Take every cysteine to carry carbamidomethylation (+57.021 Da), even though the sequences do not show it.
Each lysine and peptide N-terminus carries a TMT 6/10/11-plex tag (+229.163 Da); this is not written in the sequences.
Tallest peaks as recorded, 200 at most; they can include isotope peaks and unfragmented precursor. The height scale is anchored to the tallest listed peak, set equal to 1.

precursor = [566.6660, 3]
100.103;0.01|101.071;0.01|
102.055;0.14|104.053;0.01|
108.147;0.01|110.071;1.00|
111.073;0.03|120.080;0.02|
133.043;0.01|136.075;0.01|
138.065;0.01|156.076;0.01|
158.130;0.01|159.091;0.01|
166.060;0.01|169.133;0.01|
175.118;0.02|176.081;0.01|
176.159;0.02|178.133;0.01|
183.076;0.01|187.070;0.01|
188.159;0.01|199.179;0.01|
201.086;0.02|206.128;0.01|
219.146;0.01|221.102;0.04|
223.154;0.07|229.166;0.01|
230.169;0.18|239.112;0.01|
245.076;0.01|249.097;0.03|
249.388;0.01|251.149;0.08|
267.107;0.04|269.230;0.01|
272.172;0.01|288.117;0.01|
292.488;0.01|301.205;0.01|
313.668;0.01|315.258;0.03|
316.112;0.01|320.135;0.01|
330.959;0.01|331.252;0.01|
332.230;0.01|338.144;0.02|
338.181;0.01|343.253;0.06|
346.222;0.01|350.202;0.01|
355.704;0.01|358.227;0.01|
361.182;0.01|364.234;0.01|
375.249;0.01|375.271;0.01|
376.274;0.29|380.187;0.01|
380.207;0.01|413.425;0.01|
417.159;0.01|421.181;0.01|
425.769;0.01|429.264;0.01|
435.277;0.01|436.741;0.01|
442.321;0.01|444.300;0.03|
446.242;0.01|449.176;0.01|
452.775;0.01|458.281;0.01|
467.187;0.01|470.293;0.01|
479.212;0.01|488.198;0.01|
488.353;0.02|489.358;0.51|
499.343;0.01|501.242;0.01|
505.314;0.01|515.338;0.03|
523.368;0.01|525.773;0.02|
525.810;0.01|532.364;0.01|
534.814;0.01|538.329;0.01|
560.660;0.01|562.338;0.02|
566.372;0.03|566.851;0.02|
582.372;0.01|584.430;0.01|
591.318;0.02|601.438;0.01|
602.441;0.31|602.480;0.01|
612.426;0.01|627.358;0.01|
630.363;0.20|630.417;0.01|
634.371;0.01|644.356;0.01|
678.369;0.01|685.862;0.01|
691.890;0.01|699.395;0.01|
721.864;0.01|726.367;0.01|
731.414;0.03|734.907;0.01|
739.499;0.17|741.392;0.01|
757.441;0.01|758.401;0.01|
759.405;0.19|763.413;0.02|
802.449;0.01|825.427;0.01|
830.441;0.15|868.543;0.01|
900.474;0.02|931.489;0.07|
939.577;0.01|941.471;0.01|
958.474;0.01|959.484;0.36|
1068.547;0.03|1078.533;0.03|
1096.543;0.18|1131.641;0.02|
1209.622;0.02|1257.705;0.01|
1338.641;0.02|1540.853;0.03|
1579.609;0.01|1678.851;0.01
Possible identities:
1. ITADEAEHLLK (99%)
Formula: C70[13C]8H130N16[15N]2O23; Calculated monoisotopic mass: 1696.9765 Da; Mass error: -0.2 ppm; Matched intensity: 84%; Cleavages seen: 10 of 10; From protein: Glycogen [starch] synthase (NEMVEDRAFT_v1g164483, A7RZD4); Order taken from the database: none
What each peak is:
mz,ion
376.27,y1
489.36,y2
602.44,y3
739.50,y4
868.54,y5
939.58,y6
470.29,y6++
534.81,y7++
678.37,y10++
343.25,b1
444.30,b2
515.34,b3
630.36,b4
759.41,b5
830.44,b6
959.48,b7
1096.54,b8
1209.62,b9
584.43,y3-H2O
425.77,y5-H2O++
525.81,y7-H2O++
741.39,b5-H2O
941.47,b7-H2O
1078.53,b8-H2O
315.26,a1
731.41,a5
802.45,a6
931.49,a7
1068.55,a8
560.66,parent-H2O+++
183.08,internal EA-H2O
187.07,internal AD
201.09,internal EA
223.15,internal HL-CO
239.11,internal EH-CO
245.08,internal DE
249.10,internal EH-H2O
251.15,internal HL
267.11,internal EH
288.12,internal TAD
316.11,internal ADE
320.14,internal AEH-H2O
338.14,internal AEH
364.23,internal HLL
417.16,internal TADE
467.19,internal EAEH
102.06,E immonium
110.07,H immonium
230.17,cleaved tag
111.07,H immonium isotope

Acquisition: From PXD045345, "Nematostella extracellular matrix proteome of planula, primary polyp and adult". Material from Nematostella vectensis was analysed. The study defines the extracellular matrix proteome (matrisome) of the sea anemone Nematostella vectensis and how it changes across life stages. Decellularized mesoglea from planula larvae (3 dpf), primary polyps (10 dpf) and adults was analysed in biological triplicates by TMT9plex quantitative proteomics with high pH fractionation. The sample: material: decellularized mesoglea (extracellular matrix). Digestion of the proteins employed trypsin. The spectra were recorded on Q Exactive.